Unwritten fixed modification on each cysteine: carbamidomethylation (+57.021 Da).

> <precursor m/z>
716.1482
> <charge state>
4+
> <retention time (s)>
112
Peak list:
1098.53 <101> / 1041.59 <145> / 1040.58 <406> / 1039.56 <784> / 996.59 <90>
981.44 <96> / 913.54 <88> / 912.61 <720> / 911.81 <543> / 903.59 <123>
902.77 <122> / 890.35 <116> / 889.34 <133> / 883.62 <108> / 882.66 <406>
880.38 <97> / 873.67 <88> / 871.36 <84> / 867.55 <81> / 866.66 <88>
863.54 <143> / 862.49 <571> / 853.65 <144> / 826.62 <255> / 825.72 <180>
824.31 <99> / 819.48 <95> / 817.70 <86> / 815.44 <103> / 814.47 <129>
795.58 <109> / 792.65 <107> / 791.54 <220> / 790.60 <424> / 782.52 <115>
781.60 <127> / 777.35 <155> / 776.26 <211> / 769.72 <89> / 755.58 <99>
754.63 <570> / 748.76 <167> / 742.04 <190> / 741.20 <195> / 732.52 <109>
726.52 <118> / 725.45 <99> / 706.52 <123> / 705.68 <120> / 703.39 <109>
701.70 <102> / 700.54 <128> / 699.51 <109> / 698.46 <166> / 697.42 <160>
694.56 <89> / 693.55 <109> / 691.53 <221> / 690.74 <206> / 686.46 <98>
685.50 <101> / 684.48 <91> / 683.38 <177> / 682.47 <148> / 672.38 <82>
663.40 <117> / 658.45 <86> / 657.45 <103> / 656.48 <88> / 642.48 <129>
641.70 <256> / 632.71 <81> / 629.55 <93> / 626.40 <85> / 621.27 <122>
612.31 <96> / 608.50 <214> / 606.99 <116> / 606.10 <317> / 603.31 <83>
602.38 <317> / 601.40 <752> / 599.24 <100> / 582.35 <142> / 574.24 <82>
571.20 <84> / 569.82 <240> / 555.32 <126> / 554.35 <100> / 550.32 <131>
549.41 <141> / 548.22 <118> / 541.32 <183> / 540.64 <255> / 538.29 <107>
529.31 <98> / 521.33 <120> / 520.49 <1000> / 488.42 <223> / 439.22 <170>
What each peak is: 520.49: y9(2+), 1039.56: y9, 601.40: y5, 862.49: b17(2+), 754.63: b7, 790.60: y14(2+), 882.66: y16(2+), 1040.58: y9+i, 602.38: y5+i, 488.42: y4, 683.38: b6, 814.47: y7, 700.54: y6, 555.32: b5, 726.52: y13(2+) or a7, 1098.53: b11, 755.58: b7+i, 684.48: b6+i
Sequence: AQ(deam)ILQQAGTSVLAQANQVPQNVLSLLR (low); AQILQ(deam)QAGTSVLAQANQVPQNVLSLLR (very low); AQILQQ(deam)AGTSVLAQANQVPQNVLSLLR (very low)
Observed mass: 2860.564 Da

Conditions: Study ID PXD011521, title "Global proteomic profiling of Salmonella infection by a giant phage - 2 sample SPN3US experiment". Proteolysis was carried out with trypsin. The measurements were made on LTQ Orbitrap Velos. Fragment masses are of low resolution, good to about 0.5 m/z.